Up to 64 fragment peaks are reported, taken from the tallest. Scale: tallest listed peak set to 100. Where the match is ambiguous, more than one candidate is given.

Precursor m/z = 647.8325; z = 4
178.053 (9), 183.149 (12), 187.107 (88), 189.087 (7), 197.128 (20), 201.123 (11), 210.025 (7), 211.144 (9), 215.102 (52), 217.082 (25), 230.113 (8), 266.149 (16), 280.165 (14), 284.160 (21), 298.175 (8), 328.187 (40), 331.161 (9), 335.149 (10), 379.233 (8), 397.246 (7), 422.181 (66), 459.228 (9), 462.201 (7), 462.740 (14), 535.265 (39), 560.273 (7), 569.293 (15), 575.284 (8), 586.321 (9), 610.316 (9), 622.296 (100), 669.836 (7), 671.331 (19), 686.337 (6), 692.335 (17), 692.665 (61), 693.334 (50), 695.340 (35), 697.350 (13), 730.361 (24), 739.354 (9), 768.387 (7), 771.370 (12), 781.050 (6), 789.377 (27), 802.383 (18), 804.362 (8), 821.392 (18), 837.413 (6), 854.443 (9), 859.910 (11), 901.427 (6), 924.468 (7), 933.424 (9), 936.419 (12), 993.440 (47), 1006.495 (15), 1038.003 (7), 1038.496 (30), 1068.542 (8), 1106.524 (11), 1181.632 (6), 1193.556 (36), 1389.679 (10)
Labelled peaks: {"335.149": "y2", "422.181": "y3", "535.265": "y4", "622.296": "y5", "693.334": "y6", "821.392": "y7", "936.419": "y8", "993.440": "y9", "1106.524": "y10", "1193.556": "y11", "1389.679": "y13", "695.340": "y13 2+", "328.187": "b3", "459.228": "b4", "560.273": "b5", "789.377": "b7", "804.362": "y7-NH3", "686.337": "y13-H2O 2+", "771.370": "b7-H2O", "1068.542": "b10-H2O", "1181.632": "b11-H2O", "201.123": "a2", "183.149": "internal-PL-CO", "187.107": "internal-VS", "197.128": "internal-PV", "211.144": "internal-PL", "230.113": "internal-TQ", "266.149": "internal-PVS-H2O", "280.165": "internal-PLS-H2O", "284.160": "internal-PVS", "298.175": "internal-PLS", "331.161": "internal-TQT", "397.246": "internal-SLPV", "462.201": "internal-MTQT", "569.293": "internal-PVSLGD"}
Candidates:
1) DIVMTQTPLSLPVSLGDQASISC(cam)R | 60%
2) DVLMTQTPLSLPVSLGDQASISC(cam)R | 30%
Precursor neutral mass: 2587.301 Da

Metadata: Species in the dataset: Homo sapiens and Mus musculus. Peptides were produced with trypsin as the protease. Instrument used: Q Exactive.